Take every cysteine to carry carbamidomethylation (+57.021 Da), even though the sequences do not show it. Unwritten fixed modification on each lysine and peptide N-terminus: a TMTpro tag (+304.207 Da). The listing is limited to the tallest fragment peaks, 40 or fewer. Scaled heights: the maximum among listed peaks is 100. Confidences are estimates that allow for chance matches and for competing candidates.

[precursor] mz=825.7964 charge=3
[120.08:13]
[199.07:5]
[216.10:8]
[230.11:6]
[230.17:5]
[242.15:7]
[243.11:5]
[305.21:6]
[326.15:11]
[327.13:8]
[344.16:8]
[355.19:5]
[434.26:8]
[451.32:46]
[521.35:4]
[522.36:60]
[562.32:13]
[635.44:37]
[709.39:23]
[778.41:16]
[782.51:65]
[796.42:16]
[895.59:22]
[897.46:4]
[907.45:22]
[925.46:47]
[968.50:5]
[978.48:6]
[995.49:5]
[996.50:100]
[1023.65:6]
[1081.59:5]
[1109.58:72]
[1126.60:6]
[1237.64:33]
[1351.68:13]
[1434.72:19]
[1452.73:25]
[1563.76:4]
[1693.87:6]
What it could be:
  EQFSEALQNTQIFLAK (99%)
Elemental formula: C100[13C]14H181N23[15N]4O33
Bonds covered: 15 of 15
Source protein: Dystonin (Dst, A0A8I5ZQD4)
Residues: 1663-1678
Residues the ladder does not order: none
Matched peaks:
120.08: imm F
216.10: int NT
230.11: int TQ
242.15: int LQ
243.11: int QN
305.21: intact tag
326.15: int QNT-H2O
344.16: int QNT
434.26: b1
451.32: y1
522.36: y2
562.32: b2
635.44: y3
709.39: b3
778.41: b4-H2O
782.51: y4
796.42: b4
895.59: y5
897.46: a5
907.45: b5-H2O
925.46: b5
968.50: a6
978.48: b6-H2O
996.50: b6
1023.65: y6
1081.59: a7
1109.58: b7
1237.64: b8
1351.68: b9
1434.72: b10-H2O
1452.73: b10
1563.76: b11-NH3
1693.87: b12

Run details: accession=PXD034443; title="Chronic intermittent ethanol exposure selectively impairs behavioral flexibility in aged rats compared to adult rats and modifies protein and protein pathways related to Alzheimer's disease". Origin (species): Rattus norvegicus. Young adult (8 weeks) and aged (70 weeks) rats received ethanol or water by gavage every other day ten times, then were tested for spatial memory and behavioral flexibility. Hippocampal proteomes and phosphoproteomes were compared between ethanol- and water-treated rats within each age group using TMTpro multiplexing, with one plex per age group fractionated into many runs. The protein sample was treated with trypsin for digestion. Acquisition instrument: Q Exactive HF.